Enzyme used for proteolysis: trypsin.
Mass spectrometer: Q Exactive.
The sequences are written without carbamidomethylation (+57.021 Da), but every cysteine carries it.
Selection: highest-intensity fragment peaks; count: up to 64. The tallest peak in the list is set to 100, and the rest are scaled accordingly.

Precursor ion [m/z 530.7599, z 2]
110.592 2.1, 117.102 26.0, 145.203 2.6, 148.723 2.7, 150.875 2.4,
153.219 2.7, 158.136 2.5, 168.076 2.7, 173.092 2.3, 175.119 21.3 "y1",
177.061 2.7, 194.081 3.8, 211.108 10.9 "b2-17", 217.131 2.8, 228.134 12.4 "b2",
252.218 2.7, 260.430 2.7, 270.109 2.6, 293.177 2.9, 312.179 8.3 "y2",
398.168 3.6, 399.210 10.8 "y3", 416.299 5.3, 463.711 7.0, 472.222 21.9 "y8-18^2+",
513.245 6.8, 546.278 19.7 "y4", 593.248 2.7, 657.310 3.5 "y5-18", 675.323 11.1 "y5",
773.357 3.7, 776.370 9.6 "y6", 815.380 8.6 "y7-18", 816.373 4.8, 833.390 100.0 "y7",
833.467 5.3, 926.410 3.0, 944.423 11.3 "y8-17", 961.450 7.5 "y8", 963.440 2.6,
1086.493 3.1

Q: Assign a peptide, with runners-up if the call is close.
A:
1. VQGTEFSHR, probability 0.99

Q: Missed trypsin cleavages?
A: Zero missed sites.

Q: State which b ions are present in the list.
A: b2.

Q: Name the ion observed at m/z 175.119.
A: That's y1 at m/z 175.119, in other words the last residue (R), charge 1+.

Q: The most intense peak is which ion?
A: Ion y7 is the peak at m/z 833.390: the last 7 residues (GTEFSHR), charge 1+.